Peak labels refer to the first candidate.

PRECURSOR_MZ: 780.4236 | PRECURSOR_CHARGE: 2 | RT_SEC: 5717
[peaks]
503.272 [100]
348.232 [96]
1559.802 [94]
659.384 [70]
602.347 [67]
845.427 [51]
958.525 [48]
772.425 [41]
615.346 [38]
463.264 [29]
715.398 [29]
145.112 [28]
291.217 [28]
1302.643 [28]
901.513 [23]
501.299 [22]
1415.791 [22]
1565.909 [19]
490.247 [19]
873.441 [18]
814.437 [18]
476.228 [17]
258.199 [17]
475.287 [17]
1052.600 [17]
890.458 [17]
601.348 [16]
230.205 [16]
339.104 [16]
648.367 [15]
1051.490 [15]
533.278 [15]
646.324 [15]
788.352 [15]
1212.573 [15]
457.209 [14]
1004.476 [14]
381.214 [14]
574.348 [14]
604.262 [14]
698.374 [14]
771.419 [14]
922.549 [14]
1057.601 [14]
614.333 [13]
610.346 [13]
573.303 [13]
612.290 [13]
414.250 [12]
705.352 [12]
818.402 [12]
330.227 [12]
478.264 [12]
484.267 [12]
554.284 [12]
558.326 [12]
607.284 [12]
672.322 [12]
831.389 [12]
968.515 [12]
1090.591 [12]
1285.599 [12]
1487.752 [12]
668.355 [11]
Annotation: 503.272 -> b3, 348.232 -> y2, 659.384 -> y5, 602.347 -> b4, 958.525 -> y8, 463.264 -> y3, 291.217 -> y1, 475.287 -> a3, 574.348 -> a4, 771.419 -> p-H2O^2, 1057.601 -> y9, 330.227 -> y2-H2O
Matches:
1. [iTRAQ4plex]-IMNVLGEPVDGK[iTRAQ4plex] (very strong, 99%)
Monoisotopic mass: 1558.8632 Da
Error: -19.6 ppm
Backbone bonds with an ion: 6 of 11
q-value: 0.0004
From protein: ATP synthase subunit beta (atpD, A0A2W1K1F3)
Position in protein: 94-105
Protein's organism: Acidithiobacillus ferrooxidans
Measured neutral mass: 1558.833 Da
Residues the ladder does not order: I1-N3, L5-E7, P8-V9

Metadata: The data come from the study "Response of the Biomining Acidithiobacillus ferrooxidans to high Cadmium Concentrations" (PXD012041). The origin of the sample is Acidithiobacillus ferrooxidans ATCC 53993. Cells washed, sonicated; proteins precipitated, reduced (TCEP), alkylated (MMTS), trypsin-digested, iTRAQ 4-plex labelled (114 control, 115 adapted 100 mM CdSO4, 116 75 mM CdSO4 shock), pooled; nanoLC C18 250 min gradient, TripleTOF 5600 IDA. Sample details: strain: ATCC 53993; material: cells; itraq mix: control (114), adapted to 100 mM CdSO4 (115), 60 min shock in 75 mM CdSO4 (116). The proteins underwent trypsin digestion. For these measurements the instrument was TripleTOF 5600.